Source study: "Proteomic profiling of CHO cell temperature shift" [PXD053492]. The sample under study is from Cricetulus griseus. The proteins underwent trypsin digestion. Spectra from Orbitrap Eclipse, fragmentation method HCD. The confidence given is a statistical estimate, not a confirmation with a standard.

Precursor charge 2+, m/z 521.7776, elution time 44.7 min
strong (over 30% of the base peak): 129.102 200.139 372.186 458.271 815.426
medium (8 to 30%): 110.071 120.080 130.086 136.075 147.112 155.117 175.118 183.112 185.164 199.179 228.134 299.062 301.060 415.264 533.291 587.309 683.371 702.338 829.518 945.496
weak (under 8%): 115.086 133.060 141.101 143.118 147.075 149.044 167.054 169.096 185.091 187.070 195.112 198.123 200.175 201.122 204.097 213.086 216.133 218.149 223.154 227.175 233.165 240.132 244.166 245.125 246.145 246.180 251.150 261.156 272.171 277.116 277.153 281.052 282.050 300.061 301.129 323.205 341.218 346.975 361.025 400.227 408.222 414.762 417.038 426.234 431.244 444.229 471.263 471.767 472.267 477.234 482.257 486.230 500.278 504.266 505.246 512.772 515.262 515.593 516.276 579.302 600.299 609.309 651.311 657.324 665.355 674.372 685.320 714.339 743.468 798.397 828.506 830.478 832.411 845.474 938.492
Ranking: {"NILDSKPAAN": "99%"}
PTMs: none
Mass error: -4.6 ppm
Matched intensity: 35%
Bonds covered: 7 of 9
Measured neutral mass: 1041.541 Da
Order taken from the database: N1-I2, P7-A8
Assignments: 133.06 y1; 187.07 y2-NH3; 200.14 a2; 204.10 y2; 228.13 b2; 240.13 PAA internal; 323.21 b3-H2O; 341.22 b3; 372.19 y4; 408.22 y8^2; 500.28 y5; 512.77 parent-H2O^2; 587.31 y6; 685.32 y7-NH3; 702.34 y7; 798.40 y8-NH3; 815.43 y8